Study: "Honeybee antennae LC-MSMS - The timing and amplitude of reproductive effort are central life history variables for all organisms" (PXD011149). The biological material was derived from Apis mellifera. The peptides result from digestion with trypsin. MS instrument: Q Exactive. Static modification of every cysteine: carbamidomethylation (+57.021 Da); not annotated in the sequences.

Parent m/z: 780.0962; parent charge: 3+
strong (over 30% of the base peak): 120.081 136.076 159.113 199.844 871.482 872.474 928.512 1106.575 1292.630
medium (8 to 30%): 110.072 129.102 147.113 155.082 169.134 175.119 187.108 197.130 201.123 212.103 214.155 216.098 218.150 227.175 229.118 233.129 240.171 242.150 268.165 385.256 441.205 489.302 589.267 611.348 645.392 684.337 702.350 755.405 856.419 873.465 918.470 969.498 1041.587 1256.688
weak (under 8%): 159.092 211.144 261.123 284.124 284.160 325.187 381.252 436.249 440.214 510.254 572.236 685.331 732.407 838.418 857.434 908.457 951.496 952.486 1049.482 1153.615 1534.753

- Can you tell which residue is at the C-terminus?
  The residue is lysine (K).

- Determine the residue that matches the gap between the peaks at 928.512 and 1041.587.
  Observed 113.075, residue mass 113.084, matched to leucine or isoleucine (L/I).

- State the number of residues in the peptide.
  Number of residues: 22.

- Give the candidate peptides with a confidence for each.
  QITDMLPGIISQLGPEGVTQLK - 99%

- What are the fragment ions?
  928.51 → y9
871.48 → y8
702.35 → b6
489.30 → y4
1041.59 → y10
129.10 → y1-H2O
645.39 → y6
268.17 → int LPG
441.21 → b4-NH3
969.50 → b9
856.42 → b8
1256.69 → y12
242.15 → b2
684.34 → b6-H2O
589.27 → b5
147.11 → y1
214.16 → a2
381.25 → int LPGI
572.24 → b5-NH3
838.42 → b8-H2O
436.25 → y8++
685.33 → b6-NH3
951.50 → b9-H2O
952.49 → b9-NH3
284.12 → int GPE
440.21 → b4-H2O
325.19 → b3-H2O

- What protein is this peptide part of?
  Transcription factor BTF3 (LOC726620, A0A7M7L6B0), residues 93 to 114.

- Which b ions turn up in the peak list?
  b2, b5, b6, b8 and b9.

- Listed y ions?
  y1, y4, y6, y8, y9, y10 and y12.

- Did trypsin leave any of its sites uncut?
  The peptide contains none.